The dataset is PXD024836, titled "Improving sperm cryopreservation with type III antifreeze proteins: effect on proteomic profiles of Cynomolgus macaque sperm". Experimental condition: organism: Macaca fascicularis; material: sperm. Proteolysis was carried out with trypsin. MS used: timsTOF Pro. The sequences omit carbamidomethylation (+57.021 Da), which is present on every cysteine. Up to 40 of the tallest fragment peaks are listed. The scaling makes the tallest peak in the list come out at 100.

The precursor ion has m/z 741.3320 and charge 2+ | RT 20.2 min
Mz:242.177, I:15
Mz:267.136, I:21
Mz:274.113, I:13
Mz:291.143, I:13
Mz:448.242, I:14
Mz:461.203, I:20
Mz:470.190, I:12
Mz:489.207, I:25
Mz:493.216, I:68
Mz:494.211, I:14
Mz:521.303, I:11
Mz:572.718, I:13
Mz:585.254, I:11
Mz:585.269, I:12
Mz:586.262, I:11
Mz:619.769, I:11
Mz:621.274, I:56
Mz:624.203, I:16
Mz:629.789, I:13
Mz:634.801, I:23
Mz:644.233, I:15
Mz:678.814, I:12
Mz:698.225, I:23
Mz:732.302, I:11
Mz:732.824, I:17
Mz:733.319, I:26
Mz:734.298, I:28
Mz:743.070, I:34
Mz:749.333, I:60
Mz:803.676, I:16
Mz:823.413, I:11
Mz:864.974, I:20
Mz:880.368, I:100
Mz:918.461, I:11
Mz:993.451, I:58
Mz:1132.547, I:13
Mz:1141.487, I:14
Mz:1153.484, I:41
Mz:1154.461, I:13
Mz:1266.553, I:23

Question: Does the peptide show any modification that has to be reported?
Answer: No reportable modification.

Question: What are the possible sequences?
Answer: NTICLMQQGTCR
Conf.: 99%
Lower-ranked matches: nothing close

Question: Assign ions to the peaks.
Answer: y7 880.368; y4 493.216; y6 749.333; y8 993.451; y5 621.274; y9 1153.484; parent-NH3^2 iso1 733.319; b4 489.207; y10 1266.553; parent-NH3^2 732.824; b5-NH3 585.269; y6-NH3 732.302

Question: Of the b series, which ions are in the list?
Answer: b4.

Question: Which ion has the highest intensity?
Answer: The peak at m/z 880.368 belongs to y7, i.e. the last 7 residues (MQQGTCR), charge 1+.